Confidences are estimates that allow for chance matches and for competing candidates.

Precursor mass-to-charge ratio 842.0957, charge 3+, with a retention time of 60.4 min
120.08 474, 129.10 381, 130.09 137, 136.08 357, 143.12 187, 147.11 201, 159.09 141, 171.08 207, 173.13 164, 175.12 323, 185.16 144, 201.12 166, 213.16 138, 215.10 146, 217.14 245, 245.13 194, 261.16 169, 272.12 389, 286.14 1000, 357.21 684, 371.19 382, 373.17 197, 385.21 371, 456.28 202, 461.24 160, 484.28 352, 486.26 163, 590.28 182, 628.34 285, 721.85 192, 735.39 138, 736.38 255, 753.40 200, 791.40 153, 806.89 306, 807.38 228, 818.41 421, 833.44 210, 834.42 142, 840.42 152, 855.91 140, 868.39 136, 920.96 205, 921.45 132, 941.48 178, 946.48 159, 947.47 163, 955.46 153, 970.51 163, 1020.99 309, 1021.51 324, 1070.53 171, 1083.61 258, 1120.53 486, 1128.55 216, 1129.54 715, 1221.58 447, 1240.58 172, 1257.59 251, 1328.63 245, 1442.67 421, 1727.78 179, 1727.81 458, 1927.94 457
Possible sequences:
1. IGDVVLSIDGINAQGMTHLEAQ(deam)NK, probability 0.80
2. IGDVVLSIDGINAQGMTHLEAQN(deam)K, probability 0.20
Species: Homo sapiens | Precursor neutral mass: 2523.265 Da
Peak labels, assuming the first: 147.11 = y1+; 261.16 = y2+; 461.24 = y4+; 590.28 = y5+; 840.42 = y7+; 941.48 = y8+; 1129.54 = y10+; 1257.59 = y11+; 1328.63 = y12+; 1442.67 = y13+; 721.85 = y13++; 806.89 = y15++; 1727.81 = y16+; 920.96 = y17++; 1927.94 = y18+; 1020.99 = y19++; 1070.53 = y20++; 286.14 = b3+; 385.21 = b4+; 484.28 = b5+; 129.10 = y1-H2O+; 130.09 = y1-NH3+; 373.17 = y3-NH3+; 1240.58 = y11-NH3+; 955.46 = y18-H2O++; 143.12 = a2+; 357.21 = a4+; 456.28 = a5+; 173.13 = int LS-CO; 185.16 = int VL-CO; 201.12 = int LS; 213.16 = int VL; 215.10 = int DV; 272.12 = int GDV; 371.19 = int GDVV

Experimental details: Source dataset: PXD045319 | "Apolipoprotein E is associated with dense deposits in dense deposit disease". Species sampled: Homo sapiens. Recorded for this sample: material: laser-microdissected glomeruli (FFPE kidney biopsy). The proteins were cleaved with trypsin.